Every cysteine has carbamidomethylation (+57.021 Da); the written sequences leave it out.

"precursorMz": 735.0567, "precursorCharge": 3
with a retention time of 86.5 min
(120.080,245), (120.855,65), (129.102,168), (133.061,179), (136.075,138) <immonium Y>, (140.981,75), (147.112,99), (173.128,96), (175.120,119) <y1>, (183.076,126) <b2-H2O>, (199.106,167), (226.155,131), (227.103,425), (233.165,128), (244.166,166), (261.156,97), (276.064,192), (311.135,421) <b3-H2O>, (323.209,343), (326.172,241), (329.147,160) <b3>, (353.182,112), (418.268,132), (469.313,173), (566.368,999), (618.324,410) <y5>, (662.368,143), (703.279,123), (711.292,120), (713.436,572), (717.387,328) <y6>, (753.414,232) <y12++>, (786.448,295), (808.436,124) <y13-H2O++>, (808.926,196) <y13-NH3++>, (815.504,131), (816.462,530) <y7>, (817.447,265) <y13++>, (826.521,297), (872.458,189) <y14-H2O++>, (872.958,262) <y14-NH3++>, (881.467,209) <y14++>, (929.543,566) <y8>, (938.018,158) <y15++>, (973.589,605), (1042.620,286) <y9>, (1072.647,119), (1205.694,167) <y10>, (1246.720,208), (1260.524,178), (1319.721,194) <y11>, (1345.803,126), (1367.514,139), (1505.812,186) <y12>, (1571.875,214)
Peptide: EAQLQQWNYLLVVGEKER (99%)
PTMs: none | Mass error: +2.2 ppm | Intensity explained: 41%

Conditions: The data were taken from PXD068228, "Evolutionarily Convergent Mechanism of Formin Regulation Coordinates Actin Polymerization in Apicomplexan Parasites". The specimen is from Toxoplasma gondii ME49. Proteolysis: trypsin. Acquired on Orbitrap Eclipse.